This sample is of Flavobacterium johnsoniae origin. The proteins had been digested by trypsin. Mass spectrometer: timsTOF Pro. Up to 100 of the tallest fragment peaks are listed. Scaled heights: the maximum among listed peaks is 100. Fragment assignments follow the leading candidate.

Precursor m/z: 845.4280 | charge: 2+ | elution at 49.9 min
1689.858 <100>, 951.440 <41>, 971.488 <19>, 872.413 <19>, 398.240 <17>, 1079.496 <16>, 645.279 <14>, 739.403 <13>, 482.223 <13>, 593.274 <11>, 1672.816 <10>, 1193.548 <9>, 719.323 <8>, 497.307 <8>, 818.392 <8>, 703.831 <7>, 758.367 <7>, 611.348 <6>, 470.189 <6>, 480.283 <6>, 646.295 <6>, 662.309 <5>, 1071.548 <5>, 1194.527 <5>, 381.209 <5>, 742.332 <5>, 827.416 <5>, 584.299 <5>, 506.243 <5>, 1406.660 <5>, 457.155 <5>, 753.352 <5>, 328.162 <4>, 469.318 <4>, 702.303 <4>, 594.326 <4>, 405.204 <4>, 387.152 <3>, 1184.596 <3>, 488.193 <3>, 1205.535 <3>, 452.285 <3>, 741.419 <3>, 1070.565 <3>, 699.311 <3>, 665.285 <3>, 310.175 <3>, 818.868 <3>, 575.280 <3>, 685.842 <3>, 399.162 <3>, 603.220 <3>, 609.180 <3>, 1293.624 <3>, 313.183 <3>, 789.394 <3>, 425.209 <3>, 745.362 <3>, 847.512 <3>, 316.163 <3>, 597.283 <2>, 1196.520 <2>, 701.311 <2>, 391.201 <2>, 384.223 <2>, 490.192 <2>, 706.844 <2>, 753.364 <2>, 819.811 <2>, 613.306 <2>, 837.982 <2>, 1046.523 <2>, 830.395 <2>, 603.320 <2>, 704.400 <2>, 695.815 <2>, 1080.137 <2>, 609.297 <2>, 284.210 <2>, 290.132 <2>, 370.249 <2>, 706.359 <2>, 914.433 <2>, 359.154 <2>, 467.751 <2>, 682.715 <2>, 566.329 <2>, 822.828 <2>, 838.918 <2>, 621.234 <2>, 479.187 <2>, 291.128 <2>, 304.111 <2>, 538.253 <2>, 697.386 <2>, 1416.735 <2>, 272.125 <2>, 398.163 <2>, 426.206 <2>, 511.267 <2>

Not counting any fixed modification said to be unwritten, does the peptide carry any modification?
No modifications to list.

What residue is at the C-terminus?
K, lysine.

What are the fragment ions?
405.204 -> y(3) +EEK, 506.243 -> y(4) +T, 593.274 -> y(5) +S, 951.440 -> y(8) +PNF, 1079.496 -> y(9) +Q, 1193.548 -> y(10) +N, 597.283 -> y(10)^2+, 1406.660 -> y(12) +NV, 703.831 -> y(12)^2+, 753.364 -> y(13)^2+ +V, 398.240 -> b(4), 497.307 -> b(5) +V, 611.348 -> b(6) +N, 739.403 -> b(7) +Q, 1184.596 -> b(11), 381.209 -> b(4)-NH3, 480.283 -> b(5)-NH3, 594.326 -> b(6)-NH3, 328.162 -> internal NVN, 384.223 -> internal AVNV

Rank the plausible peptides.
LAVNVNQPNFSTEEK, probability 0.99

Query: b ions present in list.
b4, b5, b6, b7 and b11.

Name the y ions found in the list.
y3, y4, y5, y8, y9, y10, y12 and y13.

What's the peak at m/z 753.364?
The peak at m/z 753.364 is y(13)^2+: the last 13 residues (VNVNQPNFSTEEK), charge 2+.